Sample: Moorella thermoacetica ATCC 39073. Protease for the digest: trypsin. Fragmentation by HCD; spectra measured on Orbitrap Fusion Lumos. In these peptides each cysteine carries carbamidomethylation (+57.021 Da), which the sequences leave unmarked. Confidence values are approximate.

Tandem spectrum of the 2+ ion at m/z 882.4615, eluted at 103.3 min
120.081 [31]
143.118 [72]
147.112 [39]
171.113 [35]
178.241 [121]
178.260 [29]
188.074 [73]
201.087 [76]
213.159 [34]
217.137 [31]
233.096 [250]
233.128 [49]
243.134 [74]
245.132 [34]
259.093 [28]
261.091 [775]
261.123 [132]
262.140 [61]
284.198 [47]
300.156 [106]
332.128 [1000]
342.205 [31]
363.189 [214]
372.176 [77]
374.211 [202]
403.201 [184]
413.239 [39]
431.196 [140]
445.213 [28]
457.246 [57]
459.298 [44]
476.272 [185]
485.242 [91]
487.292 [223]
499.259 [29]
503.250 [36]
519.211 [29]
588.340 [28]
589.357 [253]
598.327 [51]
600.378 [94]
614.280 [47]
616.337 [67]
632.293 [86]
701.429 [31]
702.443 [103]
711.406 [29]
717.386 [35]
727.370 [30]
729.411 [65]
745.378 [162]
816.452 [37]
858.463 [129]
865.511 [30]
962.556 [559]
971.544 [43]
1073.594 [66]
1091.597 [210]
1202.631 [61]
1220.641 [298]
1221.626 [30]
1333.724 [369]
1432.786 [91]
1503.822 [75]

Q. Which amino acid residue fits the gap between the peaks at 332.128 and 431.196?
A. The gap is 99.068, which matches valine (V), residue mass 99.068.

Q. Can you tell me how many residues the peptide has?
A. Peptide length = 15 residues.

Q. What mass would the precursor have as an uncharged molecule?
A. It is 1762.908 Da, since (m/z − 1.00728) × 2 gives that value.

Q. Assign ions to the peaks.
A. {"b3": 332.128, "b2": 261.091, "y8": 962.556, "y11": 1333.724, "y10": 1220.641, "y5": 589.357, "a2": 233.096, "int(PYIL)": 487.292, "y3": 363.189, "y9": 1091.597, "y4": 476.272, "a4": 403.201, "b4": 431.196, "int(PY)": 261.123, "int(EAV)": 300.156, "y6": 702.443, "int(PYILI)": 600.378, "y12": 1432.786, "int(LEE)": 372.176, "int(EA)": 201.087, "y13": 1503.822, "int(LE)": 243.134, "int(AV-CO)": 143.118, "y9-H2O": 1073.594, "y2": 262.140, "y10-H2O": 1202.631, "int(PY-CO)": 233.128, "int(AVL)": 284.198, "y1": 147.112, "int(EAVL)": 413.239, "int(EPYI)": 503.250, "int(AV)": 171.113, "int(VL)": 213.159, "y7": 865.511, "int(EEPY)": 519.211, "int(EE)": 259.093}

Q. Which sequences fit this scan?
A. MEAVLEEPYILITDK
Match probability: 0.99
Other contenders: none close

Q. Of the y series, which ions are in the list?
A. y1, y2, y3, y4, y5, y6, y7, y8, y9, y10, y11, y12 and y13.

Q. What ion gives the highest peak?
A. The ion b3 gives the peak at m/z 332.128; it corresponds to the first 3 residues (MEA), charge 1+.